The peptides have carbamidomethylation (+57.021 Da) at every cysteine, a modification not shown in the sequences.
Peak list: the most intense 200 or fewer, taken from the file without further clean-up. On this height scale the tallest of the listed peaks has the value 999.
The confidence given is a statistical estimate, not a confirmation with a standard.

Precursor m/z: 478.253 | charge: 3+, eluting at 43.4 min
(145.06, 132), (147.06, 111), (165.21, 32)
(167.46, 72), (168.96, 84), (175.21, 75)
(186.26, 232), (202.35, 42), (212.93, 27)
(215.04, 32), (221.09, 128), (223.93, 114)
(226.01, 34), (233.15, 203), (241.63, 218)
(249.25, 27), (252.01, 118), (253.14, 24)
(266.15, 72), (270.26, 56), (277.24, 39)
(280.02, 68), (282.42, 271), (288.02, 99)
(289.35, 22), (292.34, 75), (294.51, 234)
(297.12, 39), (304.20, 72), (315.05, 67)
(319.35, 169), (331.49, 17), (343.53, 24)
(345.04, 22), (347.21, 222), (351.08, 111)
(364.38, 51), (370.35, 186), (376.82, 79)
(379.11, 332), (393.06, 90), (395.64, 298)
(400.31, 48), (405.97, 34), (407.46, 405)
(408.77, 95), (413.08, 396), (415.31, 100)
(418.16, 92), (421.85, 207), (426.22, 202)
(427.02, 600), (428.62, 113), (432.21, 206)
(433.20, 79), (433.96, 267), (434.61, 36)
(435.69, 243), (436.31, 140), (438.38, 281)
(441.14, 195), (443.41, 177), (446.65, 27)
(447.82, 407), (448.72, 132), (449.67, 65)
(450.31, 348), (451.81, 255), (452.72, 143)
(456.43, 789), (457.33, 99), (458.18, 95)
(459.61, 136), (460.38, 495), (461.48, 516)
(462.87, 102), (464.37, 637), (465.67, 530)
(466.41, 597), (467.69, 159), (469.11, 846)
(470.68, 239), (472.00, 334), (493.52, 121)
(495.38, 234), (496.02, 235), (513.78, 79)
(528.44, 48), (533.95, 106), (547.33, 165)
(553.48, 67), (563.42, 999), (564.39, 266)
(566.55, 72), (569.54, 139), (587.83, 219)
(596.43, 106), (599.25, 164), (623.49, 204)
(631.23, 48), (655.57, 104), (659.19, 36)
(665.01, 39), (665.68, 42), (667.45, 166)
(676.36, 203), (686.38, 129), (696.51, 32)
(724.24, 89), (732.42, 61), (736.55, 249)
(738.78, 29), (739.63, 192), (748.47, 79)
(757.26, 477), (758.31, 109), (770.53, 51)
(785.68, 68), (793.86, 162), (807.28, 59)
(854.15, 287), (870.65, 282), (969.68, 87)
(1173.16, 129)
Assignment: SGAGNSPDAIVGFIK - 99%
Mods: none; Theoretical neutral mass: 1431.7358 Da; Intensity explained: 26%; Bonds covered: 8 of 14; Observed mass: 1431.737 Da; Residues the ladder does not order: S1-G2, A3-P7, F13-I14
Ion assignments: 147.06 = y1; 407.46 = y3; 464.37 = y4; 563.42 = y5; 282.42 = y5(2+); 676.36 = y6; 432.21 = y8(2+); 145.06 = b2; 686.38 = b8; 757.26 = b9; 379.11 = b9(2+); 870.65 = b10; 435.69 = b10(2+); 969.68 = b11; 513.78 = b12(2+); 427.02 = b10-18(2+); 370.35 = b9-18(2+) or b5-17; 564.39 = y5 M+1; 758.31 = b9 M+1

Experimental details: Sample origin: Verticillium longisporum. The sample: strain: Vl43; material: culture supernatant (exoproteome); medium: simulated xylem medium; time: 4 days in test medium after 4 days pre-culture. The proteins were cleaved with trypsin. How were the spectra acquired? On LTQ Orbitrap Velos, using CID. MS2 resolution: low (0.5 m/z tolerance).